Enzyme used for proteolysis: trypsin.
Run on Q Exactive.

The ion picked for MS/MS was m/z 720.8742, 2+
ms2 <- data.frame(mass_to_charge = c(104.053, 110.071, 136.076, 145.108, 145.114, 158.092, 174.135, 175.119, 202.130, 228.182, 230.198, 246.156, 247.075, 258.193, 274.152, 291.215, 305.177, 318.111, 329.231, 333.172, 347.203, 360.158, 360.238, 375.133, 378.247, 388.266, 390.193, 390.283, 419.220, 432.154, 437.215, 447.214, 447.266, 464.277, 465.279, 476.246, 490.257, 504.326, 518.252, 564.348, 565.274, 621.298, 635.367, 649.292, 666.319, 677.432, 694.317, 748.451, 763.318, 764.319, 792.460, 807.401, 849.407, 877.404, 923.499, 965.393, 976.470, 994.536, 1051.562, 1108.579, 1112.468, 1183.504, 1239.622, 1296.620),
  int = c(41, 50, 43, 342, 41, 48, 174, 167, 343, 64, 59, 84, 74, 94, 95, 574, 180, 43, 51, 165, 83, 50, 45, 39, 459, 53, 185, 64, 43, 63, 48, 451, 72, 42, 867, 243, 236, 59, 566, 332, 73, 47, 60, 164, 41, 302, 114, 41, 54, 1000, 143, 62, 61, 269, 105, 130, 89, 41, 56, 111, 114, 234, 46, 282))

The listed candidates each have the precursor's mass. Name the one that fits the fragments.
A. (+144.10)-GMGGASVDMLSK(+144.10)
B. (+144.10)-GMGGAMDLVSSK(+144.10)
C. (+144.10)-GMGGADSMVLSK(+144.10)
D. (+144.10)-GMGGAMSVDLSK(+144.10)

Which one? B, (+144.10)-GMGGAMDLVSSK(+144.10). Totals of matched b and y ions: 12 for A, 20 for B, 12 for C and 14 for D.

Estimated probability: 99%
Assigned peaks: 291.215 [y1+], 378.247 [y2+], 465.279 [y3+], 564.348 [y4+], 677.432 [y5+], 792.460 [y6+], 923.499 [y7+], 994.536 [y8+], 1051.562 [y9+], 1108.579 [y10+], 1239.622 [y11+], 202.130 [b1+], 333.172 [b2+], 390.193 [b3+], 447.214 [b4+], 518.252 [b5+], 649.292 [b6+], 764.319 [b7+], 877.404 [b8+], 976.470 [b9+], 360.238 [y2-H2O+], 447.266 [y3-H2O+], 174.135 [a1+], 305.177 [a2+], 419.220 [a4+], 490.257 [a5+], 621.298 [a6+], 849.407 [a8+], 247.075 [internal MD], 318.111 [internal AMD], 360.158 [internal MDL], 375.133 [internal GAMD], 104.053 [imm. M], 145.108 [intact tag]